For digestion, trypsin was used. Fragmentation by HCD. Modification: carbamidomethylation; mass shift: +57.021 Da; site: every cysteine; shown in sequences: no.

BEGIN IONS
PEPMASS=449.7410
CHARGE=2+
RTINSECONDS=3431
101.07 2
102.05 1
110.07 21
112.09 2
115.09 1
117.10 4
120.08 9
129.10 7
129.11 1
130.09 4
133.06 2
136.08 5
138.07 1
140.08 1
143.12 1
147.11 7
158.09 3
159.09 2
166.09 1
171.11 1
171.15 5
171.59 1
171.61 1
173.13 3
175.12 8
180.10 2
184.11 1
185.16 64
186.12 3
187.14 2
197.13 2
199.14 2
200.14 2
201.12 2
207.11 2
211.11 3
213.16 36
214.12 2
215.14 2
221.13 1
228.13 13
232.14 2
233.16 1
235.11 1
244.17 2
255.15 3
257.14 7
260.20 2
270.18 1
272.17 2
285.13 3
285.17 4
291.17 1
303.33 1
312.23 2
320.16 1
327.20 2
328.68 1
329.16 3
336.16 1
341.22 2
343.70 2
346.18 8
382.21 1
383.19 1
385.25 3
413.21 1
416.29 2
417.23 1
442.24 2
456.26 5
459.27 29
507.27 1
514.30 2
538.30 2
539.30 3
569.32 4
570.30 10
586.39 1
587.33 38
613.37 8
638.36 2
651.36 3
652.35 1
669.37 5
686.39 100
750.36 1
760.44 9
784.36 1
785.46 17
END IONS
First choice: KAENPSPR
Confidence in the match: fairly confident
Modifications: none; Formula: C37H63N13O13; Monoisotopic mass: 897.4668 Da; Precursor mass error: +0.7 ppm; Backbone bonds with an ion: 5 of 7; Protein match: Denticleless protein homolog (DTL, Q9NZJ0); Position in protein: 671-678; Species: Homo sapiens; Measured neutral mass: 897.467 Da
Annotation: 570.30 y5, 175.12 y1, 456.26 y4, 158.09 y1-NH3, 255.15 y2-NH3, 200.14 b2, 272.17 y2, 112.09 immonium R-NH3, 129.11 immonium R, 102.05 immonium E